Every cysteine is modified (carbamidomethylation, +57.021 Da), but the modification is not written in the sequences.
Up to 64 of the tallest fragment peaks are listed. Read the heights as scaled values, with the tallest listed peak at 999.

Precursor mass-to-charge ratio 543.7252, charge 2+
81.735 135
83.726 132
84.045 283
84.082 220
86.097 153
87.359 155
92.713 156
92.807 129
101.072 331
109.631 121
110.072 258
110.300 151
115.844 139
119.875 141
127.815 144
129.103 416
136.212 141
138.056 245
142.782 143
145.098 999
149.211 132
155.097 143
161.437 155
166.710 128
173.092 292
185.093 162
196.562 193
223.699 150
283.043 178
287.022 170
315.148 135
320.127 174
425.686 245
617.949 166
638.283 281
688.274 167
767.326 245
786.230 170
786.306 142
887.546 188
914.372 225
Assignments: y5 638.283; y6 +E 767.326; b2 +TA 173.092; b3 +M(ox) 320.127; y1-18 129.103; a2 145.098; imm E-18 84.045; imm K-17 84.082; imm Q 101.072
Match: TAM(ox)EDTM(ox)QK (90%)
Mods: oxidation on M3 and oxidation on M7
Elemental formula: C41H71N11O19S2
Intensity explained: 38%
Backbone bonds with an ion: 3 of 8
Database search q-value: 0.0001
Protein match: UMP-CMP kinase (CMPK1, A0A671WXY1)
Taxon: Sparus aurata
Precursor neutral mass: 1085.436 Da
Order not shown by the fragments: T1-A2, D5-K9

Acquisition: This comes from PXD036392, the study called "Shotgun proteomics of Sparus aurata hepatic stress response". This one is from Sparus aurata. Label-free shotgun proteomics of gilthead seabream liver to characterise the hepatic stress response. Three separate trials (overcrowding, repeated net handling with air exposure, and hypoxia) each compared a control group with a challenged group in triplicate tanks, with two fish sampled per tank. Conditions of this sample: material: liver; trial: net handling; time: 45 days. Proteolysis was carried out with trypsin. Acquisition instrument: Q Exactive.